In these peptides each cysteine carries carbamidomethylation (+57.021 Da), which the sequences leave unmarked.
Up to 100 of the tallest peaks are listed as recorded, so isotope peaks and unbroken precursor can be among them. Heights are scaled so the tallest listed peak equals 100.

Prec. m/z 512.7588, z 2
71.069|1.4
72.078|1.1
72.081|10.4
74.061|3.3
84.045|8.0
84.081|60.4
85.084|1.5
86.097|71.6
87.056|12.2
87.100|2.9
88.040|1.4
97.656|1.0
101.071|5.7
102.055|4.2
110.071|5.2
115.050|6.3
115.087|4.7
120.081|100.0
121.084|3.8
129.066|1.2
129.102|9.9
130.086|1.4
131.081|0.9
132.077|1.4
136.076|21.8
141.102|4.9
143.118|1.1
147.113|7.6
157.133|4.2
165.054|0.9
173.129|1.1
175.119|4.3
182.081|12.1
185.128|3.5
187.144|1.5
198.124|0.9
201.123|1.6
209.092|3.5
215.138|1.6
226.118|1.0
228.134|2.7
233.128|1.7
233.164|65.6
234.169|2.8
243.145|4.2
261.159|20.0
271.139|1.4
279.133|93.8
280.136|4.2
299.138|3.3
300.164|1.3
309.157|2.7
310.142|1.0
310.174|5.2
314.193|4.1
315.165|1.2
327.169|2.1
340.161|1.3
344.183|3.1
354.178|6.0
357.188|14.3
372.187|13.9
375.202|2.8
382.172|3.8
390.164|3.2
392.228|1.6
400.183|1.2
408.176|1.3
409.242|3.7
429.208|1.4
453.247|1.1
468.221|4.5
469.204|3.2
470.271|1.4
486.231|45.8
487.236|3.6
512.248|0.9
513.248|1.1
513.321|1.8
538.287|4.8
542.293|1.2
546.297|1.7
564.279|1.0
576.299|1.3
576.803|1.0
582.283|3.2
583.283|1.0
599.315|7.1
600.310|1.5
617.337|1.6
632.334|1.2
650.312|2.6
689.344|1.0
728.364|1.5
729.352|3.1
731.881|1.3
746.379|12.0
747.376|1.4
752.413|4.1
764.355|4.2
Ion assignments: 182.08 [y1 +Y], 279.13 [y2 +P], 408.18 [y3 +E], 650.31 [y4 +K(+114.04)], 764.36 [y5 +N], 261.16 [b2 +FL], 375.20 [b3 +N], 617.34 [b4 +K(+114.04)], 746.38 [b5 +E], 390.16 [y3-18], 357.19 [b3-18], 600.31 [b4-17], 728.36 [b5-18], 729.35 [b5-17], 233.16 [a2], 228.13 [LN internal], 354.18 [K(+114.04)E-18 internal], 372.19 [K(+114.04)E internal], 468.22 [NK(+114.04)E-18 internal], 470.27 [LNK(+114.04) internal], 486.23 [NK(+114.04)E internal], 583.28 [NK(+114.04)EP internal], 599.32 [LNK(+114.04)E internal], 84.05 [immonium E-18], 86.10 [immonium L/I], 87.06 [immonium N], 102.06 [immonium E], 120.08 [immonium F], 136.08 [immonium Y], 87.10 [immonium L/I isotope], 121.08 [immonium F isotope], 234.17 [a2 isotope], 280.14 [y2 isotope], 487.24 [NK(+114.04)E internal isotope], 747.38 [b5 isotope]
Assignment: FLNK(+114.04)EPY (prob. 0.99)
Molecular formula: C48H69N11O14
Share of listed intensity explained: 71%
Bonds covered: 5 of 6
Protein: Lysosomal protective protein (Ctsa, P16675)
Protein's organism: Mus musculus
Neutral mass: 1023.503 Da

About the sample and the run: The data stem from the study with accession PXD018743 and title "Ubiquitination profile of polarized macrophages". Sample origin: Mus musculus. Conditions of this sample: material: macrophages; treatment: vehicle (PBS); extract: K-ε-GG ubiquitin remnant peptide enrichment. Protein cleavage by trypsin. Acquisition details: instrument Q Exactive, fragmentation HCD.